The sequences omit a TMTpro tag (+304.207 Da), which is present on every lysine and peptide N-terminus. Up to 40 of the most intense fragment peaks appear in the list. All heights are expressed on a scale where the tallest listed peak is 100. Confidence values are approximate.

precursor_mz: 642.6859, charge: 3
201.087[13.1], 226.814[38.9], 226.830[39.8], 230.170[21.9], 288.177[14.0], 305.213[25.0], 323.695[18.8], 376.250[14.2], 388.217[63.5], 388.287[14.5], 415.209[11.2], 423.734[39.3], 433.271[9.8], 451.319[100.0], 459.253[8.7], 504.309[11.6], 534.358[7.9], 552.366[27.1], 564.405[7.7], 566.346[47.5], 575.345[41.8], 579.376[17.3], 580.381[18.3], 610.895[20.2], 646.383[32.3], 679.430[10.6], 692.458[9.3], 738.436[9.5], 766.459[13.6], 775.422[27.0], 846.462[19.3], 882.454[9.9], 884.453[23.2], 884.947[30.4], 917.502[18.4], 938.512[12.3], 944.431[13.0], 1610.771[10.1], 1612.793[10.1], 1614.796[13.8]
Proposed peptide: QAAAQ[Deamidated]AAAGDSLDK
Estimated confidence: 99%
Competing matches: nothing close
Modifications: deamidation on Q5
Theoretical neutral mass: 1925.0351 Da
Share of listed intensity explained: 41%
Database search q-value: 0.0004
Neutral mass: 1925.036 Da
Stretches of unproven order: G9-D10
Fragment assignments:
* 305.213 = intact tag
* 433.271 = b1
* 451.319 = y1
* 504.309 = b2
* 566.346 = y2
* 575.345 = b3
* 646.383 = b4
* 679.430 = y3
* 766.459 = y4
* 775.422 = b5
* 846.462 = b6
* 917.502 = b7
* 938.512 = y6

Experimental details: The digesting enzyme was trypsin. Mass spectrometer: Orbitrap Fusion Lumos.